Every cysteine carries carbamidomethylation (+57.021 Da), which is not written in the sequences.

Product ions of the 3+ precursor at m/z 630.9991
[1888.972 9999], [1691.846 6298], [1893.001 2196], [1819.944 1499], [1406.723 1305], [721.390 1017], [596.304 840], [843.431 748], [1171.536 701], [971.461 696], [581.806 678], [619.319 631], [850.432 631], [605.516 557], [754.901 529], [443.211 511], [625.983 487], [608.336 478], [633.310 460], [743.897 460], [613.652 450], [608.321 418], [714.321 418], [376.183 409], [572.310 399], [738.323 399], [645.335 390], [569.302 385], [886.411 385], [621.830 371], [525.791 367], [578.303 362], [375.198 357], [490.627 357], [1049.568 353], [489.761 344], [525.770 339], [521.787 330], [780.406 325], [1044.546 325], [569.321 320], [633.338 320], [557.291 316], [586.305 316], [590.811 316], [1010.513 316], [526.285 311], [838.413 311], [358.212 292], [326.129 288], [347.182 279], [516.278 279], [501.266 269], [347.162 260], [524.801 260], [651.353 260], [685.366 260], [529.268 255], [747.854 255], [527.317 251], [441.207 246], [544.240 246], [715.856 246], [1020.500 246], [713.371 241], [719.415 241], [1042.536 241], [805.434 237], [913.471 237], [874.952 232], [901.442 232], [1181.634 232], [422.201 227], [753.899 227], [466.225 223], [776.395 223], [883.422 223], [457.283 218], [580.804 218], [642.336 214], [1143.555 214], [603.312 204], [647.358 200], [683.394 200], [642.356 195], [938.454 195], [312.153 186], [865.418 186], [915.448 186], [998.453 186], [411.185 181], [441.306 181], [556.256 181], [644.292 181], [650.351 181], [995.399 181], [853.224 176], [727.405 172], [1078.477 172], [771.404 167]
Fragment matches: 650.35 -> y5; 721.39 -> y6; 850.43 -> y7; 489.76 -> y8^2; 1049.57 -> y9; 1406.72 -> y12; 1691.85 -> y15; 1819.94 -> y16; 713.37 -> b7; 913.47 -> b9; 516.28 -> y9-H2O^2; 580.80 -> y10-H2O^2; 443.21 -> internal-EAEL
Likeliest peptide: AKGEVIDEAKEAELFNK
Conf.: almost certain
Precursor error: +1.1 ppm
Share of listed intensity explained: 25%
Backbone bonds with an ion: 9 of 16
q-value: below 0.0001

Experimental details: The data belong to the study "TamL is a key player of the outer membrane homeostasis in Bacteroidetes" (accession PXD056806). Material from Flavobacterium johnsoniae was analysed. Sample details: medium: CYE medium. Peptides were generated by digestion with trypsin. Instrument used: timsTOF Pro.